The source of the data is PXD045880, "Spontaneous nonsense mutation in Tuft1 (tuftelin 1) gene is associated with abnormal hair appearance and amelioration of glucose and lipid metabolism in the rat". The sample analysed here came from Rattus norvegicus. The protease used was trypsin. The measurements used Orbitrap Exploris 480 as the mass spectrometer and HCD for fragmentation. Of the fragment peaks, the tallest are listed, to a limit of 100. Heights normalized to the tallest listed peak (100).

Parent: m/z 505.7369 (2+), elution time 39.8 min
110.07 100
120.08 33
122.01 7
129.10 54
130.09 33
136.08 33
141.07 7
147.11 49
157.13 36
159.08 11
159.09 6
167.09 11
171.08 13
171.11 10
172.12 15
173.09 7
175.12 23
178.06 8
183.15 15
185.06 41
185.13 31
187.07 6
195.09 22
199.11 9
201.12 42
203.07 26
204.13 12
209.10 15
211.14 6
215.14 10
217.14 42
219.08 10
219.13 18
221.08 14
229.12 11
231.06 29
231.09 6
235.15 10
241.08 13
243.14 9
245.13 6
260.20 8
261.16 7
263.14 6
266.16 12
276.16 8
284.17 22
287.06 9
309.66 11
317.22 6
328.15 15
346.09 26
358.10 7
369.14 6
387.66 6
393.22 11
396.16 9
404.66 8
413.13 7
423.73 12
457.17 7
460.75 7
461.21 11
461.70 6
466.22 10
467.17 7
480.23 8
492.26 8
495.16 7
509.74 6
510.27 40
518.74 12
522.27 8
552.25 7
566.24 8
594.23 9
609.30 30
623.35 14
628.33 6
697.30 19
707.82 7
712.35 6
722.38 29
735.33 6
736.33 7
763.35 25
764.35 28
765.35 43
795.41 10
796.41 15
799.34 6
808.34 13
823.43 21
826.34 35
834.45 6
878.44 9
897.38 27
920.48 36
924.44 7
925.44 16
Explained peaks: 129.10 y1-18, 147.11 y1, 157.13 a2, 826.34 y8, 130.09 y1-17, 185.13 b2, 897.38 y9, 697.30 y7, 808.34 y8-18, 204.13 y2, 466.22 y4, 317.22 y3
Top candidate: LAESGSC(+45.99)LGK (high, 99%)
Chemical formula: C40H71N11O15S2
Monoisotopic mass: 1009.4573 Da
Precursor error: +2.0 ppm
Probable co-eluting peptide: VC(+45.99)HAHPTLSEAFR [z=3] - 175.12 y1, 393.22 y3, 457.17 b4, 522.27 y4, 594.23 b5, 609.30 y5, 722.38 y6, 823.43 y7, 920.48 y8